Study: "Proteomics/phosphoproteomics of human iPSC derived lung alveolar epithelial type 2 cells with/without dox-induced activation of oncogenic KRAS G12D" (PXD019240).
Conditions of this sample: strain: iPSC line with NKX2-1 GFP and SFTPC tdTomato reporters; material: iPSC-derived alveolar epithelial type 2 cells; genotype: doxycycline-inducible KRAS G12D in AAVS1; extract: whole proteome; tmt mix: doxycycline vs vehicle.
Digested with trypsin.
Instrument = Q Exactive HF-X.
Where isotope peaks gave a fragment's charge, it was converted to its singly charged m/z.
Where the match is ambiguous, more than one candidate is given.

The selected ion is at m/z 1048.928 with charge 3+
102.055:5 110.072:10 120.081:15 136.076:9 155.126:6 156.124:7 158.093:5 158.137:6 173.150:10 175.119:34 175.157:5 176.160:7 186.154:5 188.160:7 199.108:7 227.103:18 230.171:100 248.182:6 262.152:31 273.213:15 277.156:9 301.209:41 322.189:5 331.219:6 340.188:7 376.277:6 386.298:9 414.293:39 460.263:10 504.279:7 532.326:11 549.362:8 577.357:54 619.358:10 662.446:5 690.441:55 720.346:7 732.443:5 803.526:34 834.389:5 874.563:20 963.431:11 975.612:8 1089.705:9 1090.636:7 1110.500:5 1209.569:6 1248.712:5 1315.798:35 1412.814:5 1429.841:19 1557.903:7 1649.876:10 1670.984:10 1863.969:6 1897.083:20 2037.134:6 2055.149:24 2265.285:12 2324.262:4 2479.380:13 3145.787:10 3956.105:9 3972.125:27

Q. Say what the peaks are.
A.
y1 +R 175.119
y2 +F 322.189
y4 +PI 532.326
y5 +S 619.358
y6 +L 732.443
y7 +K[+229.1629] 1089.705
y9 +PE 1315.798
y10 +N 1429.841
y11 +Q 1557.903
y12 +L 1670.984
y14 +PE 1897.083
y16 +GT 2055.149
b1 +[+229.1629]-A 301.209
b2 +L 414.293
b3 +Y 577.357
b4 +L 690.441
b5 +I 803.526
b6 +A 874.563
b7 +T 975.612
b8 +N[+0.9840] 1090.636
b10 +GT 1248.712
y1-NH3 158.093
y10-NH3 1412.814
y16-H2O 2037.134
y19-H2O 2324.262
a1 273.213
a2 386.298
a3 549.362
a4 662.446
int(TP) 199.108
int(PE) 227.103
int(LY) 277.156
int(PEL) 340.188
Imm-E 102.055
Imm-F 120.081
Imm-Y 136.076
whole tag 230.171

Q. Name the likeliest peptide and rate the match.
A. [+229.1629]-ALYLIATN[+0.9840]GTPELQNPEK[+229.1629]LSPIFR
Certainty: 0.99
Lower-ranked matches: none

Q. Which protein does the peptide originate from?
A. Serine/threonine-protein kinase PAK 2 (PAK2, Q13177), residues 451 to 474.

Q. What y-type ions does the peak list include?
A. y1, y2, y4, y5, y6, y7, y9, y10, y11, y12, y14 and y16.